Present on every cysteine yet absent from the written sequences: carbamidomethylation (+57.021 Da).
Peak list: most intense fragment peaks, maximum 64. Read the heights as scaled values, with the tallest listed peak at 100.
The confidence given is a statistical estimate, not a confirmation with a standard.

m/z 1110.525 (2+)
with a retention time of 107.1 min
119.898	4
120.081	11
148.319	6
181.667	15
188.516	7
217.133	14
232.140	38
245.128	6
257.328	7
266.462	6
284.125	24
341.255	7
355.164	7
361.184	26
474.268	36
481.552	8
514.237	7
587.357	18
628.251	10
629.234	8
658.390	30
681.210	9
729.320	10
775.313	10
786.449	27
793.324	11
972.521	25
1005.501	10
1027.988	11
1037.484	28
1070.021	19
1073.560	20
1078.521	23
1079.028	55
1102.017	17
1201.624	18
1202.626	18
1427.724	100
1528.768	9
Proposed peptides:
  FPGEM[Oxidation]NTPEQTWQALLEGR, firm, 99%
Modifications: oxidation on M5; Molecular formula: C97H146N26O32S; Theoretical neutral mass: 2219.0317 Da; Matched intensity: 79%; Bond coverage: 12 of 18; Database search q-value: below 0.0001; Protein match: Polyketide synthase Pks13 (pks13, I6X8D2); Position in protein: 128-146; Organism: Mycobacterium tuberculosis; Order not shown by the fragments: F1-P2, G3-N6, P8-E9, G18-R19
Identified fragments: 120.081 Imm-F | 217.133 a2 | 232.140 y2 | 245.128 b2 | 284.125 int PGE | 355.164 int PEQ | 361.184 y3 | 474.268 y4 | 587.357 y5 | 658.390 y6 | 729.320 b7-CH4SO | 775.313 b7-H2O | 786.449 y7 | 793.324 b7 | 972.521 y8 | 1027.988 y18-H2O(2+) | 1073.560 y9 | 1078.521 precursor-CH4SO(2+) | 1079.028 precursor-CH4SO(2+) iso1 | 1102.017 precursor-NH3(2+) | 1201.624 y10 | 1202.626 y10 iso1 | 1427.724 y12 | 1528.768 y13

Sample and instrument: Sample source (organism): Mycobacterium tuberculosis H37Rv. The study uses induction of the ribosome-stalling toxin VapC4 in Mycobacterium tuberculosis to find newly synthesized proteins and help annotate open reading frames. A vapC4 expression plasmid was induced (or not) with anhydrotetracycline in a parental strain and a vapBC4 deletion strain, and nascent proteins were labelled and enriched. The proteins were cleaved with trypsin. The instrument used was Orbitrap Eclipse.